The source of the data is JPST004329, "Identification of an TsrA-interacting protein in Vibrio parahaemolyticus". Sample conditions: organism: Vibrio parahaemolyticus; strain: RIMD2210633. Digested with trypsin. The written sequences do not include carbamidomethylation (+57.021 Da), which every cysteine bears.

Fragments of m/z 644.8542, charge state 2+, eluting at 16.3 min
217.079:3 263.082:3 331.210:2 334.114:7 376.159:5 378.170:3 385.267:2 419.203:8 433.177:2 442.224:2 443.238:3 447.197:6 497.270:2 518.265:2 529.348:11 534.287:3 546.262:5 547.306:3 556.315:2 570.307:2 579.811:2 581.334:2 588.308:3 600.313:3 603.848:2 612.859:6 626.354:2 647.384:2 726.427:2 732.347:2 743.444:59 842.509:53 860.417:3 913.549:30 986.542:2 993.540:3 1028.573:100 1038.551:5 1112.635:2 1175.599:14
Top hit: IM[Oxidation]DAVVDQLLR
Reliability: 0.99
Molecular formula: C55H97N15O18S
Share of listed intensity explained: 80%
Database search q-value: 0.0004
Order not shown by the fragments: V6-D7, Q8-R11
Explained peaks:
* 376.159 = b3
* 433.177 = int M[Oxidation]DAV
* 447.197 = b4
* 518.265 = a5
* 529.348 = y4
* 546.262 = b5
* 556.315 = y10-CH4SO^2
* 581.334 = b6-CH4SO
* 588.308 = y10^2
* 626.354 = y5-H2O
* 726.427 = y6-NH3
* 743.444 = y6
* 842.509 = y7
* 913.549 = y8
* 1028.573 = y9
* 1175.599 = y10